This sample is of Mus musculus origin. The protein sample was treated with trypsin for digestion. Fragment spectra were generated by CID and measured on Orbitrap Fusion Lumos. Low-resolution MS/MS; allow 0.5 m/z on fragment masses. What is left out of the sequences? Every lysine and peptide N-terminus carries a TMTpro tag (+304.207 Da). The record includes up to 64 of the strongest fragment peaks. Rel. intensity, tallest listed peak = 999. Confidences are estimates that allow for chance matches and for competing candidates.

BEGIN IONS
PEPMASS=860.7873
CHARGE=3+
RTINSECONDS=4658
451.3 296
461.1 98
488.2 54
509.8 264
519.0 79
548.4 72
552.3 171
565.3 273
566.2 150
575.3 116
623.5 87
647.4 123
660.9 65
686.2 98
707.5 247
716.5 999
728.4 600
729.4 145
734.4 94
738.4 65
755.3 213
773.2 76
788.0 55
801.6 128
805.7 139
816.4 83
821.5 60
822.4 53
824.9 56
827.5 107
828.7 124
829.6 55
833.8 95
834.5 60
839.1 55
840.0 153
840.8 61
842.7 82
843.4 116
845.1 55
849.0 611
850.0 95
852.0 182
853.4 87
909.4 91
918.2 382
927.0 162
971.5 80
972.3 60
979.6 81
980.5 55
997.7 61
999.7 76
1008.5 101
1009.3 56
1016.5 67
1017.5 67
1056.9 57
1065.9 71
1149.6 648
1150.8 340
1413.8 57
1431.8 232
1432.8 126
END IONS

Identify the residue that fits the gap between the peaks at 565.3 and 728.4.
The gap comes to 163.1. The residue that fits is tyrosine (Y), residue mass 163.1.

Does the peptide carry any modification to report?
Yes, it has oxidation on M13.

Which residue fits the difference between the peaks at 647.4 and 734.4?
The interval measures 87.0 and matches serine (S), residue mass 87.0.

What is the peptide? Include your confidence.
GVSVSSGTGLPDM(+15.99)TGSVYNK (confidence 0.99)

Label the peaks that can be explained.
451.3 [y1+]; 565.3 [y2+]; 575.3 [b10++]; 647.4 [b4+]; 716.5 [y10++]; 728.4 [y3+]; 729.4 [y3+ isotope]; 734.4 [b5+]; 755.3 [b13++]; 801.6 [y12++]; 805.7 [b14++]; 821.5 [b6+]; 824.9 [b15-H2O++]; 827.5 [y4+]; 833.8 [b15++]; 852.0 [y13++]; 918.2 [b17-H2O++]; 927.0 [b17++]; 971.5 [y6+]; 979.6 [b8+]; 980.5 [b8+ isotope]; 1149.6 [b10+]; 1413.8 [y10-H2O+]; 1431.8 [y10+]; 1432.8 [y10+ isotope]

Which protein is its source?
Ubiquitin-associated protein 2 (Ubap2, Q91VX2), residues 1016 to 1035.

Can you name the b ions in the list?
b4, b5, b6, b8, b10, b13, b14, b15 and b17.

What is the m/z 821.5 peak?
m/z 821.5 corresponds to b6+, i.e. the first 6 residues (GVSVSS), charge 1+.